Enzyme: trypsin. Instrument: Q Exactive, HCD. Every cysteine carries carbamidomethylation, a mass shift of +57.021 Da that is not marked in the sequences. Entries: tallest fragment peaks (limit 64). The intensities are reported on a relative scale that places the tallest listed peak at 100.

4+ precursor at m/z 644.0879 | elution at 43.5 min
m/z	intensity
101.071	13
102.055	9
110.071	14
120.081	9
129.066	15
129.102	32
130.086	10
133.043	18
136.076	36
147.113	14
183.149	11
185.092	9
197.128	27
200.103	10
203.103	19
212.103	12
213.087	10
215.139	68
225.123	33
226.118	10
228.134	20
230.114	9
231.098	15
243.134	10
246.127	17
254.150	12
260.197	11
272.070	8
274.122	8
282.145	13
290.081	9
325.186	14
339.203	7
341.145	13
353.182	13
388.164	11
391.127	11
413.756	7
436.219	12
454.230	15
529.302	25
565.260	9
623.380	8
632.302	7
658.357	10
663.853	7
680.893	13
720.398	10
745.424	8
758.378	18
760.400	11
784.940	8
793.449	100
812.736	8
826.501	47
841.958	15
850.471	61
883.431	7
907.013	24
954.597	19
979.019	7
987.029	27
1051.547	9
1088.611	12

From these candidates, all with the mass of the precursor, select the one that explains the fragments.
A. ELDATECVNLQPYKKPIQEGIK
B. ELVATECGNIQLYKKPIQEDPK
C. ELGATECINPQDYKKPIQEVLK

Option: C; peptide: ELGATECINPQDYKKPIQEVLK.

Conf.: secure
Interpreted peaks: 793.449 = y13^2 | 215.139 = a2 | 850.471 = y14^2 | 826.501 = y7 | 136.076 = imm Y | 225.123 = b2-H2O | 129.102 = y1-H2O | 987.029 = y16^2 | 529.302 = y13^3 | 907.013 = y15^2 | 228.134 = IN internal | 203.103 = TE-CO internal | 954.597 = y8 | 133.043 = imm C(cam) | 246.127 = CI-CO internal | 129.066 = GA internal | 231.098 = TE internal | 841.958 = y14-NH3^2 | 454.230 = b5-H2O | 147.113 = y1 | 325.186 = INP internal | 282.145 = b3-H2O | 353.182 = b4-H2O | 680.893 = y11^2 | 101.071 = imm Q | 341.145 = PQD internal | 212.103 = NP internal | 260.197 = y2 | 388.164 = CIN internal | 391.127 = TEC internal | 760.400 = PQDYKK internal | 226.118 = PQ internal | 243.134 = b2 | 658.357 = y16^3 | 130.086 = y1-NH3 | 213.087 = TE-H2O internal | 1051.547 = y17^2 | 230.114 = GAT internal | 102.055 = a1 | 290.081 = EC internal | 272.070 = EC-H2O internal | 274.122 = CI internal | 784.940 = y13-NH3^2 | 623.380 = y10^2 | 413.756 = y7^2 | 339.203 = PIQ internal | 632.302 = PQDYK internal